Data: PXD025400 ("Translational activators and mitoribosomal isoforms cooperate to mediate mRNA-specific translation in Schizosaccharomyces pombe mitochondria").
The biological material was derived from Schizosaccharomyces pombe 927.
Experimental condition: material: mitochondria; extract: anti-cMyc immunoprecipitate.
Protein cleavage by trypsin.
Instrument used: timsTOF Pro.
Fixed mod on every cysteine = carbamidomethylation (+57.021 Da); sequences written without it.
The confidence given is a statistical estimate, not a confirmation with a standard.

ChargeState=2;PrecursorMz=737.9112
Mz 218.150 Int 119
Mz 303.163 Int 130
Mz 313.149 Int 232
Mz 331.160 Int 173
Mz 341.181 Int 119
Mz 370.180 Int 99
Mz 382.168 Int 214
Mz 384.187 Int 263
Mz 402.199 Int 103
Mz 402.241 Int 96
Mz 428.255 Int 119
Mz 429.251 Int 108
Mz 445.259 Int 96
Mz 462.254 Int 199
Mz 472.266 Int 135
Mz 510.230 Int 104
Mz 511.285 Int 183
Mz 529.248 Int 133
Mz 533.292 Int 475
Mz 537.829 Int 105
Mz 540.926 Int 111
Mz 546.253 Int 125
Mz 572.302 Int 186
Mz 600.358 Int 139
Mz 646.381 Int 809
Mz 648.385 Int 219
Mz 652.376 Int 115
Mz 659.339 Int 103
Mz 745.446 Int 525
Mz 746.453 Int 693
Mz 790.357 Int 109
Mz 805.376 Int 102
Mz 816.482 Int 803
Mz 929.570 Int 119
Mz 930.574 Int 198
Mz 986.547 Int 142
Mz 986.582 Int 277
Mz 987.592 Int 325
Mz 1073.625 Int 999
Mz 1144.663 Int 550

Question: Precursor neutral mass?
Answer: Applying (m/z − 1.00728) × 2 yields 1473.808 Da.

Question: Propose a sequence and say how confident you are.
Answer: ASATASGIAVLADSIK [confident, 99%]

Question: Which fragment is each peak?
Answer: y4 at 462.25; y5 at 533.29; y6 at 646.38; y7 at 745.45; y8 at 816.48; y9 at 929.57; y10 at 986.58; y11 at 1073.63; y12 at 1144.66; b4 at 331.16; b5 at 402.20; b7 at 546.25; b8 at 659.34; b4-18 at 313.15; b5-18 at 384.19; y10 isotope at 987.59

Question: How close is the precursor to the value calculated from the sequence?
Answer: The calculated value is m/z 737.9092, and the resulting error is +2.7 ppm.

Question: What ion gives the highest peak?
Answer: m/z 1073.625 is y11: the last 11 residues (SGIAVLADSIK), charge 1+.

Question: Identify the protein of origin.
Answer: Uncharacterized protein C16G5.07c (SPBC16G5.07c, O60121), residues 266 to 281.

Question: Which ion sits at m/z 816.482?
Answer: The peak at m/z 816.482 comes from y8, that is, the last 8 residues (AVLADSIK), charge 1+.